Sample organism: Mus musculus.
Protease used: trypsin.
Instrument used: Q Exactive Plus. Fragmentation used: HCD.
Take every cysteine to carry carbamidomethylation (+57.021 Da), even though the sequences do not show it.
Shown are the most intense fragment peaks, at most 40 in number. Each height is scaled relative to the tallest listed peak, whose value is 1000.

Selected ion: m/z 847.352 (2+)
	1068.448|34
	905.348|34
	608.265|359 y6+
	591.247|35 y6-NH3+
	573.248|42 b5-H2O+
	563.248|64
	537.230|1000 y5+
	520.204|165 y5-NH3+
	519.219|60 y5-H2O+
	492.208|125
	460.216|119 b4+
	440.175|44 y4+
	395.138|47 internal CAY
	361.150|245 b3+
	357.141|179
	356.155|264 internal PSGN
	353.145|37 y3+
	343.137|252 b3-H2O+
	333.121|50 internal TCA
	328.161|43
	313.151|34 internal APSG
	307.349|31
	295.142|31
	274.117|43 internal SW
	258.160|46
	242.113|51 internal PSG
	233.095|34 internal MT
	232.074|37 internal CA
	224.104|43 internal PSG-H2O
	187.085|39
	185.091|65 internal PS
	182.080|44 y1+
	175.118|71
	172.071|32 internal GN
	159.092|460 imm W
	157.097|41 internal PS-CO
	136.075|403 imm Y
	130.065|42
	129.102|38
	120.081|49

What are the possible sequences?
SSWVMTCAYAPSGNY (confidence 0.99)

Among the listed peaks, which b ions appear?
b3 and b4.

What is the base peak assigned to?
For m/z 537.230, the assignment is y5+: the last 5 residues (PSGNY), charge 1+.

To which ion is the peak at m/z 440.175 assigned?
The peak at m/z 440.175 belongs to y4+, i.e. the last 4 residues (SGNY), charge 1+.